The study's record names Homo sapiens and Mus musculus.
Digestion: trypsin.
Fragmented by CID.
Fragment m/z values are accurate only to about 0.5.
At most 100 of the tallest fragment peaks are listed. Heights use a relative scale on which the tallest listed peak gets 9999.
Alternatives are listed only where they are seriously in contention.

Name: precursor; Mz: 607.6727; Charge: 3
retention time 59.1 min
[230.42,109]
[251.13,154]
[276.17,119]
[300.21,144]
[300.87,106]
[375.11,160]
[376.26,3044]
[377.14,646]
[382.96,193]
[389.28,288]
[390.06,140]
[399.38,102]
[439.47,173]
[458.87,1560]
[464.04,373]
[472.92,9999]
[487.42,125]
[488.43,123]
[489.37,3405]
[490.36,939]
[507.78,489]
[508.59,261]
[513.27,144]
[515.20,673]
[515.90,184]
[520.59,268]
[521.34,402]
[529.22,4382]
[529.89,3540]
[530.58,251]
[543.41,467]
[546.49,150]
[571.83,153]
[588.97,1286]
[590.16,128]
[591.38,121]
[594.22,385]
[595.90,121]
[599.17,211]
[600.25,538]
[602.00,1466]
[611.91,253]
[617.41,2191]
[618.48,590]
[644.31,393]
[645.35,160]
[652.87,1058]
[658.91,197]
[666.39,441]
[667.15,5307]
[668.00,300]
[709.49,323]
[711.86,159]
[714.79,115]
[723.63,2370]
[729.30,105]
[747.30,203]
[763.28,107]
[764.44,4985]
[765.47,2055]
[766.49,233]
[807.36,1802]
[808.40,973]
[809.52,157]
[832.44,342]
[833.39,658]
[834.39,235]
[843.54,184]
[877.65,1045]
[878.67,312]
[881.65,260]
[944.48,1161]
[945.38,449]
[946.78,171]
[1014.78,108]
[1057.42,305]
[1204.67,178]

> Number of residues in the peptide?
The peptide has 12 residues.

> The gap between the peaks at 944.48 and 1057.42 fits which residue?
A residue mass of 113.08, that of leucine or isoleucine (L/I), matches the observed gap of 112.94.

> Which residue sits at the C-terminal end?
K = lysine.

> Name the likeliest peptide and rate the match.
- RLENMYHLFQLK[TMT6plex] [0.99]

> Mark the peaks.
y1 376.26, y1 13C 377.14, b7²⁺ 472.92, y2 489.37, y2 13C 490.36, y6²⁺ 507.78, b8²⁺ 529.22, p-H2O³⁺ 602.00, y3 617.41, y3 13C 618.48, b5 644.31, b5 13C 645.35, b10²⁺ 667.15, b11²⁺ 723.63, y4 764.44, y4 13C 765.47, b6 807.36, b6 13C 808.40, y5 877.65, y5 13C 878.67, b7 944.48, b7 13C 945.38, b8 1057.42

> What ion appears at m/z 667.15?
The identity of the m/z 667.15 peak is b10²⁺: the first 10 residues (RLENMYHLFQ), charge 2+.